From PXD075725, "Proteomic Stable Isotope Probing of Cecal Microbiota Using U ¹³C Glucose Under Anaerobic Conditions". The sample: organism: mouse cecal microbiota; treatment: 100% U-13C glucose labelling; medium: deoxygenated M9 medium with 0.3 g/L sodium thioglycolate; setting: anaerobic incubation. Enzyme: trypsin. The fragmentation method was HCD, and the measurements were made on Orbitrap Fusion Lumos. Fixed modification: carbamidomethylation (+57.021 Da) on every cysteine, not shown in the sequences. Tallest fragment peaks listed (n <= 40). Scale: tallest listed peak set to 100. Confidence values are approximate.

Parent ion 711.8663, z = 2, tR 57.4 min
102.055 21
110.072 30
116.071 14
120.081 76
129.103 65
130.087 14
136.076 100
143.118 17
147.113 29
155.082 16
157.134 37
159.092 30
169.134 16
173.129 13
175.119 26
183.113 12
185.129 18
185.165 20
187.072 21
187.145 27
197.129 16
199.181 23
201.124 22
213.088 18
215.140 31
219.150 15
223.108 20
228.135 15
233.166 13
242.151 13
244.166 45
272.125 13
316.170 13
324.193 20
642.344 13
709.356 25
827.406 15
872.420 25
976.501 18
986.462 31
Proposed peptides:
1. [Gln->pyro-Glu]-QVLLNYSQSYPK | high
Precursor mass error: -0.7 ppm
Matched intensity: 36%
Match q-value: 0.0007
Measured neutral mass: 1421.718 Da
Marked peaks:
y1: 147.113
y2: 244.166
y6: 709.356
y7: 872.420
y8: 986.462
b3: 324.193
y1-H2O: 129.103
y1-NH3: 130.087
a2: 183.113
immonium Y: 136.076